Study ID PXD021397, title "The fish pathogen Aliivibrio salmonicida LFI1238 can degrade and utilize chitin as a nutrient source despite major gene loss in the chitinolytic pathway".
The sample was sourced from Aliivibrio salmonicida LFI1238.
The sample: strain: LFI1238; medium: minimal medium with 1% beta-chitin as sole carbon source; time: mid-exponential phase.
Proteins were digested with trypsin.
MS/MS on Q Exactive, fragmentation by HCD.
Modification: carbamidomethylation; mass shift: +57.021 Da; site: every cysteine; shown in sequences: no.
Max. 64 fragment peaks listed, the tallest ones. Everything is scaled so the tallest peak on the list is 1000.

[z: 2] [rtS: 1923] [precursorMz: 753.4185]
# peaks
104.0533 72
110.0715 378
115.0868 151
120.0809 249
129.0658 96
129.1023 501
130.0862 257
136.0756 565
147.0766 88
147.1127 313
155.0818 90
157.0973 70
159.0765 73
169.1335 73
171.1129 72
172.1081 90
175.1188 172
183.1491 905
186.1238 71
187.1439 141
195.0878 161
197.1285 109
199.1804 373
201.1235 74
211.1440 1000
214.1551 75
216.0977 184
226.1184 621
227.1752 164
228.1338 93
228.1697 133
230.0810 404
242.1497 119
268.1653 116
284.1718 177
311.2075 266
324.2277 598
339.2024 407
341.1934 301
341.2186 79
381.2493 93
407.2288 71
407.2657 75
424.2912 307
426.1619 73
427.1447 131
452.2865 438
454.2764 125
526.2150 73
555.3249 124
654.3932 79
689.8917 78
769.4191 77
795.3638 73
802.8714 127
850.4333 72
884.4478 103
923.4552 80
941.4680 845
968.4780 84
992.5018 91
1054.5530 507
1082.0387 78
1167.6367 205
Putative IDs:
- GAPLLIGDDVTIGHK	0.99
PTMs: none; Molecular formula: C67H112N18O21; Matched intensity: 49%; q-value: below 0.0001; Protein match: Transferase (VSAL_I0085, B6EP31); Protein positions: 78-92; Protein's organism: Aliivibrio salmonicida; Observed mass: 1504.822 Da
Marked peaks: y1+ +K = 147.1127 | y2+ +H = 284.1718 | y3+ +G = 341.1934 | y4+ +I = 454.2764 | y5+ +T = 555.3249 | y6+ +V = 654.3932 | y7+ +D = 769.4191 | y8+ +D = 884.4478 | y9+ +G = 941.4680 | y10+ +I = 1054.5530 | y11+ +L = 1167.6367 | b2+ +GA = 129.0658 | b3+ +P = 226.1184 | b4+ +L = 339.2024 | b5+ +L = 452.2865 | y1-H2O+ = 129.1023 | y1-NH3+ = 130.0862 | y9-H2O+ = 923.4552 | a4+ = 311.2075 | a5+ = 424.2912 | internal-PLL = 324.2277 | immonium H = 110.0715